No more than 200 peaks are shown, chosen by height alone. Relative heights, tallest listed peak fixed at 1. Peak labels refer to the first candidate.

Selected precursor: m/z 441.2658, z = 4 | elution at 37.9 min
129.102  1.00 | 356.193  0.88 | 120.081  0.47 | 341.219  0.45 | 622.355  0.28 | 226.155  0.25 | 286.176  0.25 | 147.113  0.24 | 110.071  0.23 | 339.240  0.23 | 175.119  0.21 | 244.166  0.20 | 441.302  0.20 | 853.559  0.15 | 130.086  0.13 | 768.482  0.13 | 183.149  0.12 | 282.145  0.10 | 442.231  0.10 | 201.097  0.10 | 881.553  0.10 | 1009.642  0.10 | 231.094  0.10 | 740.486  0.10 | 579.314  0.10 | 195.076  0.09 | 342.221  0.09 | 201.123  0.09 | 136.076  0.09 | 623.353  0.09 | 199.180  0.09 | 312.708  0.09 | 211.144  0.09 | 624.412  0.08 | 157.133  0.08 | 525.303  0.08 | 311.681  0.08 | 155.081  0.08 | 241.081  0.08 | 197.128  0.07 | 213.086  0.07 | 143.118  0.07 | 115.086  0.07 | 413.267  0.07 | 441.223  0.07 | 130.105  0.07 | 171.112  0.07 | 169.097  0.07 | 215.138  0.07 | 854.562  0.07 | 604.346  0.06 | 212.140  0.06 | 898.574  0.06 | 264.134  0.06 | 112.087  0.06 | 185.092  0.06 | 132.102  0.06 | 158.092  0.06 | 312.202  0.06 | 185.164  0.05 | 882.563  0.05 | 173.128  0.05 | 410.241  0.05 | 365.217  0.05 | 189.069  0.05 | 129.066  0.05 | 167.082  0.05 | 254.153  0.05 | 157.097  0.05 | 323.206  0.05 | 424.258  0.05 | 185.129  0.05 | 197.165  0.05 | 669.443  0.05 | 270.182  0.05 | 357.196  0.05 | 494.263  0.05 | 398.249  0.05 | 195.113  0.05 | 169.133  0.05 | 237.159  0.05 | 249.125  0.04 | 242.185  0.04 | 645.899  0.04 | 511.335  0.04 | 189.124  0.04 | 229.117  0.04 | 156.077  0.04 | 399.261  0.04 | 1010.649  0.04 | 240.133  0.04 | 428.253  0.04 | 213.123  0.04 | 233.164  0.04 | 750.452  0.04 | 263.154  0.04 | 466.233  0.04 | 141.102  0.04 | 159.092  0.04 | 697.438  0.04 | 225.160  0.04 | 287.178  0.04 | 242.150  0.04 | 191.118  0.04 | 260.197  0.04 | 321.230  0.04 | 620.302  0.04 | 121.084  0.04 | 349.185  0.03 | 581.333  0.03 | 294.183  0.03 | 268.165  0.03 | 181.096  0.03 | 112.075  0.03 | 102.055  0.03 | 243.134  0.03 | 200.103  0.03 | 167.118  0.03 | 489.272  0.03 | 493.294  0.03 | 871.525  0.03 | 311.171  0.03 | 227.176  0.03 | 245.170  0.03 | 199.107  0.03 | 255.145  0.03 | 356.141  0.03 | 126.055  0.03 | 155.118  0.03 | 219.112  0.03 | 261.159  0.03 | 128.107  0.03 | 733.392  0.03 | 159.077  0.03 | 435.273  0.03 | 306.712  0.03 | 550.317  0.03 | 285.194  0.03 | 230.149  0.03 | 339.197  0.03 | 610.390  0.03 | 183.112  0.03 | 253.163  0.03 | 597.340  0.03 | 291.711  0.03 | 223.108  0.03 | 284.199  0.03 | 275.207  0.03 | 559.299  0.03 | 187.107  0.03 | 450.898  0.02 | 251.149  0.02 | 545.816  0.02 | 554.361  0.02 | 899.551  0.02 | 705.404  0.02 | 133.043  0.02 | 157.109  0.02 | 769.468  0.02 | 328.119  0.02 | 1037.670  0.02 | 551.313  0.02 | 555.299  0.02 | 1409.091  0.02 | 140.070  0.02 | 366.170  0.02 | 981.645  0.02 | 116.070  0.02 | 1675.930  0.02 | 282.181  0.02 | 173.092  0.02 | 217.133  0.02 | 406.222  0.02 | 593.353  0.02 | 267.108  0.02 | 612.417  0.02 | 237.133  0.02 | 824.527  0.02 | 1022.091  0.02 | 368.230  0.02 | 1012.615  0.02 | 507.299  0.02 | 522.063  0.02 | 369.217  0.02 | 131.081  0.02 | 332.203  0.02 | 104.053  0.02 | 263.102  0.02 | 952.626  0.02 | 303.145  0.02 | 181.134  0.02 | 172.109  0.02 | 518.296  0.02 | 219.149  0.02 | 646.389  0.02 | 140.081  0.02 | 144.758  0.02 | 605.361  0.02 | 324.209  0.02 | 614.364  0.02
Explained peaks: 147.113 y1; 244.166 y2; 341.219 y3; 171.112 y3²⁺; 428.253 y4; 525.303 y5; 263.154 y5²⁺; 622.355 y6; 311.681 y6²⁺; 750.452 y7; 189.069 b2; 286.176 b5²⁺; 129.102 y1-H2O; 130.086 y1-NH3; 226.155 y2-H2O; 323.206 y3-H2O; 410.241 y4-H2O; 507.299 y5-H2O; 254.153 y5-H2O²⁺; 604.346 y6-H2O; 406.222 b8-NH3²⁺; 264.134 int PPS-H2O; 282.145 int PPS; 284.199 int GLI; 339.240 int LKP; 104.053 imm. M; 112.087 imm. R-NH3; 130.105 y1-H2O iso1; 245.170 y2 iso1; 324.209 y3-H2O iso1; 342.221 y3 iso1; 623.353 y6 iso1
Suggested sequence: MGLIRAVSALKPPSPPK (confident, 99%)
Mods: none | Elemental formula: C80H140N22O20S | Precursor error: +0.3 ppm | Matched intensity: 32% | Observed mass: 1761.034 Da | Residues the ladder does not order: M1-G2, L3-R5, A6-L10

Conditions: Sample details: run type: standard. Fragmentation type: HCD. Material: synthetic peptides.